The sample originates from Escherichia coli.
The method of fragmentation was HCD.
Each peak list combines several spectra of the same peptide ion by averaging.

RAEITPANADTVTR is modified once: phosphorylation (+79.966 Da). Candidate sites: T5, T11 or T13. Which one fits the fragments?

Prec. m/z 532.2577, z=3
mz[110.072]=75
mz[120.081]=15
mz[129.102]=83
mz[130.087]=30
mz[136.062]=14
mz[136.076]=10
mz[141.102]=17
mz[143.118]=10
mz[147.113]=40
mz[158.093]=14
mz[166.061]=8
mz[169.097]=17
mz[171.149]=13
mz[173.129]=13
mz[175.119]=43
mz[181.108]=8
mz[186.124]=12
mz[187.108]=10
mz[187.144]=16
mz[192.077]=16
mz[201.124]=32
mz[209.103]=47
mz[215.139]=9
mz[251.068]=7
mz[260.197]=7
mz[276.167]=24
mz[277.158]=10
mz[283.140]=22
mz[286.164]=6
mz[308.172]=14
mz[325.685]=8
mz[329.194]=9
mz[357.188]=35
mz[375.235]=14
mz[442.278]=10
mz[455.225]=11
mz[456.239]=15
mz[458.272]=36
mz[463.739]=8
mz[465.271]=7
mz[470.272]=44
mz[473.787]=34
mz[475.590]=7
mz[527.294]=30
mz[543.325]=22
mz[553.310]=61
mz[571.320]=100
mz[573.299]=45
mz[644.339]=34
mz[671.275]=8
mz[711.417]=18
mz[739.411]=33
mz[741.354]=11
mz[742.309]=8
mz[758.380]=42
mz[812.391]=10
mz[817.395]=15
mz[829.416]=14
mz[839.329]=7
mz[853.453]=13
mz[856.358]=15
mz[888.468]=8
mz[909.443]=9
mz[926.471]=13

With the modification at T11, the peptide reads RAEITPANADT[+79.9663]VTR. The site that agrees with y2 at 276.167 and y3 at 375.235 is T11 and not T13. b5 at 571.320, b7 at 739.411 and y7 at 856.358 can be explained by T11 but not by T5.

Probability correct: 0.98
Peak assignments: 571.320 (b5), 553.310 (b5-H2O), 573.299 (y5-H3PO4), 470.272 (b4), 175.119 (y1), 758.380 (y7-H3PO4), 458.272 (y4-H3PO4), 357.188 (b3), 644.339 (y6-H3PO4), 739.411 (b7), 201.124 (internal VT), 276.167 (y2), 283.140 (internal PAN), 543.325 (a5), 711.417 (a7), 169.097 (internal PA), 141.102 (internal PA-CO), 187.144 (internal IT-CO), 856.358 (y7), 375.235 (y3), 829.416 (y8-H3PO4), 158.093 (y1-NH3), 926.471 (y9-H3PO4), 853.453 (b8), 173.129 (internal VT-CO), 277.158 (b5-H2O++), 442.278 (a4), 329.194 (a3), 215.139 (internal IT), 463.739 (y9-H3PO4++), 671.275 (y5), 742.309 (y6), 325.685 (b6-H2O++), 839.329 (y7-NH3), 286.164 (b5++)